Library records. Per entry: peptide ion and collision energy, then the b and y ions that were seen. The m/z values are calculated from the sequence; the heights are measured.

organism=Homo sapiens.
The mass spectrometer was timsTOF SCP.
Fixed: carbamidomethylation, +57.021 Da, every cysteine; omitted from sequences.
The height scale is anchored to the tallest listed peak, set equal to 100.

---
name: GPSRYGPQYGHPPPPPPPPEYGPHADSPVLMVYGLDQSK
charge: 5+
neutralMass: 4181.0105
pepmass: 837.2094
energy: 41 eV
mass_to_charge: [234.145, 358.180, 362.203, 405.703, 477.230, 503.741, 561.278, 590.314, 600.781, 647.336, 649.307, 697.834, 794.886, 810.399, 843.413, 909.468, 1040.508, 1200.554, 1200.581]
intensity: [53, 32, 58, 38, 34, 50, 24, 41, 51, 25, 18, 36, 47, 100, 40, 22, 27, 30, 13]
assignment: ["y2", "b7++", "y3", "y7++", "y4", "b9++", "b5", "y5", "b11++", "y6", "b12++", "b13++", "b15++", "y7", "b8", "y8", "y9", "b11", "y22++"]

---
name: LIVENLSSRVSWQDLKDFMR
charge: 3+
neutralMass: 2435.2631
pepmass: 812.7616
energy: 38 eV
mass_to_charge: [227.175, 306.159, 326.244, 453.228, 455.286, 462.734, 506.793, 556.327, 569.329, 619.803, 682.413, 696.350, 756.912, 809.434, 814.426, 834.420, 924.461, 992.529, 1056.021, 1105.555]
intensity: [100, 11, 54, 86, 60, 55, 72, 56, 63, 97, 10, 54, 51, 25, 80, 23, 33, 78, 13, 52]
assignment: ["b2", "y2", "b3", "y3", "b4", "y7++", "b9++", "b10++", "b5", "y9++", "b6", "y5", "b13++", "y6", "b14++", "y13++", "y7", "b17++", "y17++", "y18++"]

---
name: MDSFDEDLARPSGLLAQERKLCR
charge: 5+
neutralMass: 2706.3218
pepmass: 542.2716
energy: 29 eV
mass_to_charge: [247.075, 334.107, 335.150, 495.269, 530.788, 587.330, 672.382, 715.898, 840.272, 992.049]
intensity: [49, 48, 44, 100, 52, 35, 36, 55, 19, 53]
assignment: ["b2", "b3", "y2", "y7++", "y8++", "y9++", "y11++", "y12++", "b7", "y17++"]

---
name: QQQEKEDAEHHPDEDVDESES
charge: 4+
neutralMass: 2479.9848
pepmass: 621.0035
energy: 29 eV
mass_to_charge: [235.092, 385.183, 386.185, 514.226, 680.797, 771.363, 908.872, 1080.441]
intensity: [41, 35, 83, 45, 100, 29, 41, 51]
assignment: ["y2", "b3", "b6++", "b4", "b11++", "b6", "b15++", "b18++"]